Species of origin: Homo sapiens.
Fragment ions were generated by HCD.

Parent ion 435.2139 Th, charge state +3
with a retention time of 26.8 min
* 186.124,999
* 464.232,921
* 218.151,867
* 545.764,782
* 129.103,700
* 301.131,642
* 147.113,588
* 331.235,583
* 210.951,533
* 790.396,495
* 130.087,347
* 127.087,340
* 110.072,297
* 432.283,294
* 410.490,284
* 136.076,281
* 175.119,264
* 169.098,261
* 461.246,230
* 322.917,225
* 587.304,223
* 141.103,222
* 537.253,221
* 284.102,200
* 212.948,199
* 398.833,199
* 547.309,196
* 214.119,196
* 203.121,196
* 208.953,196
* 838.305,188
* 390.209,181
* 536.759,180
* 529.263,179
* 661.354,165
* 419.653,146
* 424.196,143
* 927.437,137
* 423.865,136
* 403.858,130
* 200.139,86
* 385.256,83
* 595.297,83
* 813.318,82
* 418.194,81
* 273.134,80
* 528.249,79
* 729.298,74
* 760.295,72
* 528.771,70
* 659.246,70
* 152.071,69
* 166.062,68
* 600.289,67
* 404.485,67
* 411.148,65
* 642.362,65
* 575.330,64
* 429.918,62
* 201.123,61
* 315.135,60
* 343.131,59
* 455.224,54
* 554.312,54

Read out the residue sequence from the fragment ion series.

A neutral mass of 1302.620 Da follows from the precursor at m/z 435.2139 with charge 3+.

y ladder (C-terminus first), start = water + proton (19.018):
y1 147.113: +128.095 = K
y2 218.151: +71.038 = A
y3 331.235: +113.084 = L/I
y4 432.283: +101.048 = T
y5 547.309: +115.026 = D
y6 661.354: +114.045 = N
y7 790.396: +129.042 = E
Remainder from the last y ion to MH+: 513.23 = a stretch that the mass alone does not identify

So far the sequence reads [513.23 Da]ENDTLAK, with masses in place of the unread parts. L stands for leucine or isoleucine, which have the same mass.

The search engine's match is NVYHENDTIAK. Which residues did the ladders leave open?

- NVYH: calculated 513.234, observed 513.23
Total: 1302.620 Da calculated, 1302.620 Da from the precursor.

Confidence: 99%
Peak assignments:
m/z 110.07: H immonium
m/z 129.10: y1-H2O
m/z 130.09: y1-NH3
m/z 136.08: Y immonium
m/z 147.11: y1
m/z 186.12: a2
m/z 200.14: y2-H2O
m/z 201.12: y2-NH3
m/z 214.12: b2
m/z 218.15: y2
m/z 273.13: internal YH-CO
m/z 301.13: internal YH
m/z 331.24: y3
m/z 432.28: y4
m/z 455.22: y8-H2O++
m/z 464.23: y8++
m/z 536.76: y9-H2O++
m/z 537.25: y9-NH3++
m/z 545.76: y9++
m/z 547.31: y5
m/z 595.30: y10++
m/z 661.35: y6
m/z 790.40: y7